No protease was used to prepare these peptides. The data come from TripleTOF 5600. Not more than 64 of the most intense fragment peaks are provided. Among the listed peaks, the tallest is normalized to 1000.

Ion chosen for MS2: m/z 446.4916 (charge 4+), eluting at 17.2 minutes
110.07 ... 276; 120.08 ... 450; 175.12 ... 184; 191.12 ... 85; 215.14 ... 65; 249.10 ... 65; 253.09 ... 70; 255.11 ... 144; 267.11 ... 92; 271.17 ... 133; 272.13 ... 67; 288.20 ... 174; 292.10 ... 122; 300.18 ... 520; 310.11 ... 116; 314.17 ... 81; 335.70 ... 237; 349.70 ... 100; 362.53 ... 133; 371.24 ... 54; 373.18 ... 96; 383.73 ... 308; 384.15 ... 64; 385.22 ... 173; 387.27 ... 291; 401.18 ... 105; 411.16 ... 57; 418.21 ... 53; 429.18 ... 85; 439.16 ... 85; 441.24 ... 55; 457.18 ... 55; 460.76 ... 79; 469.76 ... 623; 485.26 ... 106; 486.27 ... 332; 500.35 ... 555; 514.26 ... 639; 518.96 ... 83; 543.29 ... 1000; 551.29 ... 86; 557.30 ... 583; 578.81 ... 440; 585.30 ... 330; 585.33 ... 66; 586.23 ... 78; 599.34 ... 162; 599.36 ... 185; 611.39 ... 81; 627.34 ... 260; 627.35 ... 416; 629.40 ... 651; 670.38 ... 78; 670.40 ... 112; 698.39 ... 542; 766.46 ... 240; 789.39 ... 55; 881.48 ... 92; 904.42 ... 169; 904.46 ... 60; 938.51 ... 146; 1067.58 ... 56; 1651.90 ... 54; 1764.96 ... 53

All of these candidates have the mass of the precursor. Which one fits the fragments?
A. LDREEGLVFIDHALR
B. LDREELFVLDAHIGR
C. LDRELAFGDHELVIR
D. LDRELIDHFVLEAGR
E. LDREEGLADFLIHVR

Answer C: LDRELAFGDHELVIR. How many b and y ions match? 6 for A, 5 for B, 22 for C, 8 for D and 5 for E.

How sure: 0.99
Fragment annotation: 110.07 -> immonium H, 120.08 -> immonium F, 175.12 -> y1+, 249.10 -> internal HE-H2O, 267.11 -> internal HE, 271.17 -> y2-NH3+, 288.20 -> y2+, 314.17 -> b5++, 349.70 -> b6++, 362.53 -> y9+++, 383.73 -> y6++, 385.22 -> b3+, 387.27 -> y3+, 401.18 -> internal DRE, 441.24 -> y7++, 457.18 -> internal FGDH, 460.76 -> y8-H2O++, 469.76 -> y8++, 486.27 -> a4+, 500.35 -> y4+, 514.26 -> b4+, 518.96 -> y13+++, 543.29 -> y9++, 557.30 -> y14+++, 578.81 -> y10++, 611.39 -> y5-H2O+, 627.35 -> b5+, 629.40 -> y5+, 698.39 -> b6+, 766.46 -> y6+, 881.48 -> y7+, 938.51 -> y8+, 1067.58 -> y9-H2O+